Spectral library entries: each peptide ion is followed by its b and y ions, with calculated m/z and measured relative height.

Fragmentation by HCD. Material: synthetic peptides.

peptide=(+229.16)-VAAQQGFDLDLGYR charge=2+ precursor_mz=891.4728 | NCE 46
175.1190  59% [y1]
329.2386  70% [b1]
338.1823  7% [y2]
395.2037  13% [y3]
400.2757  65% [b2]
471.3128  43% [b3]
508.2878  100% [y4]
599.3714  26% [b4]
623.3148  5% [y5]
727.4300  8% [b5]
736.3988  17% [y6]
784.4515  8% [b6]
851.4258  2% [y7]
1046.5469  5% [b8]
1055.5156  2% [y9]

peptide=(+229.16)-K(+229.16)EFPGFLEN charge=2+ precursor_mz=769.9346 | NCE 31
133.0608  3% [y1]
262.1034  3% [y2]
375.1874  2% [y3]
480.7996  5% [b4++]
509.3103  20% [b5++]
582.8445  73% [b6++]
587.4281  5% [b1]
639.3865  64% [b7++]
676.3301  13% [y6]
703.9078  100% [b8++]
716.4707  13% [b2]
823.3985  4% [y7]
863.5391  24% [b3]
1017.6133  7% [b5]
1164.6818  15% [b6]
1277.7659  8% [b7]
1406.8083  2% [b8]

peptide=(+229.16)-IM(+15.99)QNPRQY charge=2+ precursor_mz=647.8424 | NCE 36
182.0812  16% [y1]
310.1397  14% [y2]
343.2543  91% [b1]
490.2897  18% [b2]
493.2762  27% [b6++]
557.3055  25% [b7++]
563.2936  100% [y4]
677.3365  30% [y5]
732.3912  80% [b4]
805.3951  45% [y6]
952.4305  11% [y7]

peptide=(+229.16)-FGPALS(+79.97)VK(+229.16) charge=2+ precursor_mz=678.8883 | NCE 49
376.2757  100% [y1]
377.2386  56% [b1]
434.2601  52% [b2]
475.3441  15% [y2]
531.3129  11% [b3]
602.3500  34% [b4]
715.4340  8% [b5]

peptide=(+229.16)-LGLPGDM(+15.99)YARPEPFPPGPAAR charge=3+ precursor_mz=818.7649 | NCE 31
175.1190  40% [y1]
343.2543  30% [b1]
400.2757  10% [b2]
513.3598  50% [b3]
660.3526  20% [b10++]
665.3729  10% [y7]
763.3992  10% [y14++]
773.4003  30% [b12++]
782.4610  100% [b6]
812.4413  20% [y8]
836.9169  50% [y15++]
895.4609  30% [b14++]
909.4941  40% [y9]
971.4674  40% [y18++]
1056.5201  20% [y20++]
1135.5895  40% [y11]
1140.5879  20% [b20++]

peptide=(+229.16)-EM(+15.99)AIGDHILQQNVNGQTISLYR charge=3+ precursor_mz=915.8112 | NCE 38
175.1190  17% [y1]
338.1823  7% [y2]
359.2128  9% [b1]
451.2664  4% [y3]
500.2420  100% [b7++]
506.2482  4% [b2]
538.2984  14% [y4]
556.7840  24% [b8++]
577.2853  13% [b3]
613.3260  11% [b9++]
651.3824  5% [y5]
677.3553  9% [b10++]
690.3694  12% [b4]
741.3846  7% [b11++]
747.3909  7% [b5]
752.4301  10% [y6]
798.4061  61% [b12++]
862.4178  59% [b6]
880.4887  3% [y7]
937.5101  13% [y8]
999.4767  14% [b7]
1051.5531  22% [y9]
1112.5608  2% [b8]
1150.6215  9% [y10]
1264.6644  12% [y11]
1392.7230  10% [y12]
1520.7816  7% [y13]
1633.8656  7% [y14]

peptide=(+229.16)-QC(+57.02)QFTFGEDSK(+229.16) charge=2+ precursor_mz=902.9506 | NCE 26
358.2288  32% [b1]
376.2757  20% [y1]
463.3078  100% [y2]
518.2595  10% [b2]
578.3347  16% [y3]
646.3180  21% [b3]
707.3773  5% [y4]
764.3987  25% [y5]
793.3864  18% [b4]
894.4341  99% [b5]
911.4672  22% [y6]
1012.5148  23% [y7]
1041.5026  13% [b6]
1159.5833  19% [y8]
1227.5665  14% [b8]
1287.6418  11% [y9]
1342.5935  61% [b9]
1447.6725  26% [y10]

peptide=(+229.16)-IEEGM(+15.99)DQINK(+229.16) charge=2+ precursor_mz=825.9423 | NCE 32
343.2543  69% [b1]
376.2757  49% [y1]
472.2969  65% [b2]
490.3187  70% [y2]
601.3395  55% [b3]
603.4027  28% [y3]
658.3609  18% [b4]
731.4613  100% [y4]
805.3963  6% [b5]
846.4882  26% [y5]
920.4233  38% [b6]
993.5236  4% [y6]
1048.4818  13% [b7]
1050.5452  14% [y7]
1161.5659  14% [b8]
1179.5876  11% [y8]
1275.6089  11% [b9]
1308.6302  19% [y9]

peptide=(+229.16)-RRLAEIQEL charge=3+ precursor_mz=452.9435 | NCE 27
132.1019  55% [y1]
261.1445  5% [y2]
271.6898  1% [b2++]
363.7504  3% [b4++]
428.2717  39% [b5++]
484.8138  30% [b6++]
548.8431  100% [b7++]
613.3644  95% [b8++]

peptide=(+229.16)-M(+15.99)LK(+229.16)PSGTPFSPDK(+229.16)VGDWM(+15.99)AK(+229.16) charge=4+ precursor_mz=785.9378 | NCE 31
376.2757  14% [y1]
424.2774  57% [b3++]
447.3128  14% [y2]
595.3544  71% [b7++]
704.9048  71% [y8++]
717.4150  14% [b9++]
730.4251  29% [b14+++]
749.4323  29% [b15+++]
760.9310  14% [b10++]
780.4276  57% [y4]
787.7745  100% [b16+++]
810.9446  29% [y10++]
866.9708  43% [b12++]
976.5212  43% [y13++]
1147.5981  29% [y17++]